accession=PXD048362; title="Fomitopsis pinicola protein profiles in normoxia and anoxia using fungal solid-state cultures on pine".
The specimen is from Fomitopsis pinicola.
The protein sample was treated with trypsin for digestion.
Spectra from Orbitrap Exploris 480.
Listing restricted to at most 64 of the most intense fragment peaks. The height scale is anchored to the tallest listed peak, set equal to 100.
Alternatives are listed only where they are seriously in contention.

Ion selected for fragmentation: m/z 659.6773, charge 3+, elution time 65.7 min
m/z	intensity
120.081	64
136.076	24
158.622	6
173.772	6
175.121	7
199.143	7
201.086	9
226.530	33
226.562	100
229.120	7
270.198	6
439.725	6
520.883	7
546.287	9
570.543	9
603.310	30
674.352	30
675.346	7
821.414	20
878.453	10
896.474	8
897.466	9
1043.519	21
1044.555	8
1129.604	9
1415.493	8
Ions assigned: 120.081 = immonium F; 439.725 = b8-H2O(2+); 546.287 = y6; 603.310 = y7; 674.352 = y8; 821.414 = y9; 878.453 = b8-H2O; 896.474 = b8; 1043.519 = b9
Likeliest peptide: NEQRPIASFLFAGPSGTGK
Assignment confidence: 90%
Modifications: none
Formula: C88H137N25O27
Observed mass: 1976.010 Da